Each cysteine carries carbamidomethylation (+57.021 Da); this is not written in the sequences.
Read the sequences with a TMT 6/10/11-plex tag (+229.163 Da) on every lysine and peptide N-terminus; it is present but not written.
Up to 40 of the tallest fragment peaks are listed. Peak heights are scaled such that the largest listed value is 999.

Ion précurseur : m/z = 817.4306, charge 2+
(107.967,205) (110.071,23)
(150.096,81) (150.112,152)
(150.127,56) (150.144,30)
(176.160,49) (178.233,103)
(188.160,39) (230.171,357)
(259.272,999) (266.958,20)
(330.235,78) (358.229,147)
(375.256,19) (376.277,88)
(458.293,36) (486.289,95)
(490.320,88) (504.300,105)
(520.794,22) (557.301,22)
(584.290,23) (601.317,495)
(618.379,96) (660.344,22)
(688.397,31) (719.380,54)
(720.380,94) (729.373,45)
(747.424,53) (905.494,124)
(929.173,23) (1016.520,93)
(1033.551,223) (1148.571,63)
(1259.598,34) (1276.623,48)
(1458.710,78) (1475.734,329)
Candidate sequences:
1. QQN[+0.9840]QSAEQNK, 0.99
Mods: deamidation on N3 | Calculated monoisotopic mass: 1632.8473 Da | Precursor mass error: -0.4 ppm | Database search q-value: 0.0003 | Observed mass: 1632.847 Da | Order not fixed by the main ion series: S5-A6
Annotation:
  601.317 b3
  230.171 cleaved tag
  1033.551 y7
  358.229 b1
  905.494 y6
  618.379 y3
  486.289 b2
  1016.520 y7-NH3
  376.277 y1
  490.320 y2
  330.235 a1
  1148.571 y8
  747.424 y4
  729.373 b4
  458.293 a2
  1259.598 y9-NH3
  584.290 b3-NH3

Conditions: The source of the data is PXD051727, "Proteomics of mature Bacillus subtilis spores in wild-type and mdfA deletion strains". Taxonomy: Bacillus subtilis PY79. Sample details: strain: PY79; material: mature spores; extract: high pH reversed-phase peptide fraction; fraction: 1. Cleavage enzyme: trypsin. Which instrument? Orbitrap Fusion.